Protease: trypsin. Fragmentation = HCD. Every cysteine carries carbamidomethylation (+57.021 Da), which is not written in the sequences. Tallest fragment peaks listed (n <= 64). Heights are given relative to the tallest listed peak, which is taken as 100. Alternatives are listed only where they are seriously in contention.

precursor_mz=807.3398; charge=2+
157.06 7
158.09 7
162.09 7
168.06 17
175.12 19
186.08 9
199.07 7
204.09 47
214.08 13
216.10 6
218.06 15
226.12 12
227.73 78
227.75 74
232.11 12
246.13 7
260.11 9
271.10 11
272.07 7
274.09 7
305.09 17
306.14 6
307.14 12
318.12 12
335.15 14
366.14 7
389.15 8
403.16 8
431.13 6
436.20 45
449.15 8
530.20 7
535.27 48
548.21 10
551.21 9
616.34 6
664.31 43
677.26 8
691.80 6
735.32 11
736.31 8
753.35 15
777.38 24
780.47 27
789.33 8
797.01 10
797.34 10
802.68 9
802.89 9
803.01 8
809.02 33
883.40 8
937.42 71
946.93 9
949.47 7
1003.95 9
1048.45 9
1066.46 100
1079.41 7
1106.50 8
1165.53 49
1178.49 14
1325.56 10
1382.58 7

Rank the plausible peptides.
GSSGCVECLEVTCR
Certainty: 0.99

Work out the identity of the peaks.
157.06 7 ?
158.09 7 y1-NH3
162.09 7 ?
168.06 17 ?
175.12 19 y1
186.08 9 ?
199.07 7 ?
204.09 47 ?
214.08 13 b3-H2O
216.10 6 ?
218.06 15 int(GC)
226.12 12 ?
227.73 78 ?
227.75 74 ?
232.11 12 int(CV-CO)
246.13 7 ?
260.11 9 int(CV)
271.10 11 b4-H2O
272.07 7 ?
274.09 7 ?
305.09 17 int(SGC)
306.14 6 ?
307.14 12 ?
318.12 12 y2-NH3
335.15 14 y2
366.14 7 ?
389.15 8 int(CVE)
403.16 8 int(ECL)
431.13 6 b5-H2O
436.20 45 y3
449.15 8 b5
530.20 7 b6-H2O
535.27 48 y4
548.21 10 b6
551.21 9 ?
616.34 6 ?
664.31 43 y5
677.26 8 b7
691.80 6 y11 2+
735.32 11 y12 2+
736.31 8 ?
753.35 15 ?
777.38 24 y6
780.47 27 ?
789.33 8 ?
797.01 10 ?
797.34 10 ?
802.68 9 ?
802.89 9 ?
803.01 8 ?
809.02 33 ?
883.40 8 ?
937.42 71 y7
946.93 9 ?
949.47 7 ?
1003.95 9 ?
1048.45 9 y8-H2O
1066.46 100 y8
1079.41 7 b10
1106.50 8 ?
1165.53 49 y9
1178.49 14 b11
1325.56 10 y10
1382.58 7 y11

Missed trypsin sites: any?
No, none.